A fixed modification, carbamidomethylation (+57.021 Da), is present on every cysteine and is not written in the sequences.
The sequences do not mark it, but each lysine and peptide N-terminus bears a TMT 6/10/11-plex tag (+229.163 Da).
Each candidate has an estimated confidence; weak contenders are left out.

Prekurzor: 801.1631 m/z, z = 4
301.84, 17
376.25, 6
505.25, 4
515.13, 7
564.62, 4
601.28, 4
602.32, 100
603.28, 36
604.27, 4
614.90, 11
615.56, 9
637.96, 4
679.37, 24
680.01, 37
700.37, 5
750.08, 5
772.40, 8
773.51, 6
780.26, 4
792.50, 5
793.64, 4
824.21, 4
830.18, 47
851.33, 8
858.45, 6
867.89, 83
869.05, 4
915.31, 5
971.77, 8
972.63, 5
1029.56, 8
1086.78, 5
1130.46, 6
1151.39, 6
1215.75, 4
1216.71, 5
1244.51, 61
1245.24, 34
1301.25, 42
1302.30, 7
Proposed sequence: TTFPRPVTVEPMDQLDDEEGLPEK, 99%
Chemical formula: C135[13C]8H227N31[15N]2O47S
Theoretical neutral mass: 3200.6317 Da
Share of listed intensity explained: 44%
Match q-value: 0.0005
Organism: Rattus norvegicus
Measured neutral mass: 3200.623 Da
Stretches of unproven order: T1-V9, P11-L15
Peak identities: 376.25 (y1); 505.25 (y2); 602.32 (y3); 301.84 (y3^2); 772.40 (y5); 614.90 (b9^2); 679.37 (b10^2); 971.77 (b15^2); 1086.78 (b17^2); 1215.75 (b19^2); 1244.51 (b20^2); 603.28 (y3+i)

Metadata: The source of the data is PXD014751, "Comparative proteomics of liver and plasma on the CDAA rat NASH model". Sample from Rattus norvegicus. The sample: strain: Han Wistar (RjHan:WI); time: 12 weeks on diet; diet: CDAA and CSAA animals mixed in one TMT plex. Digestion: trypsin. Measured on Orbitrap Fusion Lumos (CID). Fragment m/z values are accurate only to about 0.5.